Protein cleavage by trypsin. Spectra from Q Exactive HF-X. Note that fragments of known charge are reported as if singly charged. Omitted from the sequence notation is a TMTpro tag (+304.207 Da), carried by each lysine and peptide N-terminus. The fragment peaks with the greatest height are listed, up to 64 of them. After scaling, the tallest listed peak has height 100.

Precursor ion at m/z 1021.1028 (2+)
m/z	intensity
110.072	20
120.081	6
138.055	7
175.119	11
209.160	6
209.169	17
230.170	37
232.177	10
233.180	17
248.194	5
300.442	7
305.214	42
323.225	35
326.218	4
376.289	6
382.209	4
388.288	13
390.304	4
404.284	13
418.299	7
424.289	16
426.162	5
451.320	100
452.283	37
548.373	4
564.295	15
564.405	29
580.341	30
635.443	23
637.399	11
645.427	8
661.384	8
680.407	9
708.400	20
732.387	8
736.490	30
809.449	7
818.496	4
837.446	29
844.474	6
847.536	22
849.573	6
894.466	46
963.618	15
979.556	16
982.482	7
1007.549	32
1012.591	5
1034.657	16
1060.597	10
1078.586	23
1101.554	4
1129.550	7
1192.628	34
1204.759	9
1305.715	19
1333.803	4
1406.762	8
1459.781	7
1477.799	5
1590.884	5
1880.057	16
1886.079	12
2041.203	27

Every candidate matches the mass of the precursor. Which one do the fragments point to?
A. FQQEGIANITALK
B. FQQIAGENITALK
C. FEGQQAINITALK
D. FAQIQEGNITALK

Option: A; peptide: FQQEGIANITALK.

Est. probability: 99%
Fragment annotation: {"y1": 451.32, "y2": 564.41, "y3": 635.44, "y4": 736.49, "y5": 849.57, "y6": 963.62, "y7": 1034.66, "y9": 1204.76, "y10": 1333.80, "b1": 452.28, "b2": 580.34, "b3": 708.40, "b4": 837.45, "b5": 894.47, "b6": 1007.55, "b7": 1078.59, "b8": 1192.63, "b9": 1305.72, "b10": 1406.76, "b11": 1477.80, "b12": 1590.88, "b11-18": 1459.78, "a1": 424.29, "a3": 680.41, "a4": 809.45, "a6": 979.56, "precursor-17(2+)": 1012.59, "precursor": 2041.20, "imm(F)": 120.08, "cleaved tag": 305.21}